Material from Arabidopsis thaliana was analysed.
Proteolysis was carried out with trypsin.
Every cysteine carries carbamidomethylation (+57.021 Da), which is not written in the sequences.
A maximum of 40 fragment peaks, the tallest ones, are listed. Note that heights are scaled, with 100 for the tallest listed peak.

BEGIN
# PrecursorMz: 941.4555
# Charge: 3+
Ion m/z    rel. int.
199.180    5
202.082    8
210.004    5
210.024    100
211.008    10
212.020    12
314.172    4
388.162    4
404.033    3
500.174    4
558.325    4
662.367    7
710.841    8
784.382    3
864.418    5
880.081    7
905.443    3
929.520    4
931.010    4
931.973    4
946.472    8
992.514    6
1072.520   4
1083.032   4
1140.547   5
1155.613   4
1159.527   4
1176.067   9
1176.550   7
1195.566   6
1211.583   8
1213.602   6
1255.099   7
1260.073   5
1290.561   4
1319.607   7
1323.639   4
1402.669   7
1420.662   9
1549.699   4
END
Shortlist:
1. LAESAADCILTKEPDTDKSDSVGMLR (99%)
Elemental formula: C116H196N32O45S2
Theoretical neutral mass: 2821.3474 Da
Precursor error: -1.0 ppm
Backbone bonds with an ion: 13 of 25
Precursor neutral mass: 2821.345 Da
Fragment matches:
314.172  b3
662.367  y6
710.841  y13++
864.418  y8
880.081  y24+++
946.472  y17++
992.514  y9
1083.032  y19++
1140.547  y20++
1176.067  y21++
1211.583  y22++
1255.099  y23++
1319.607  y24++
1323.639  y12
1402.669  b13
1420.662  y13
1549.699  y14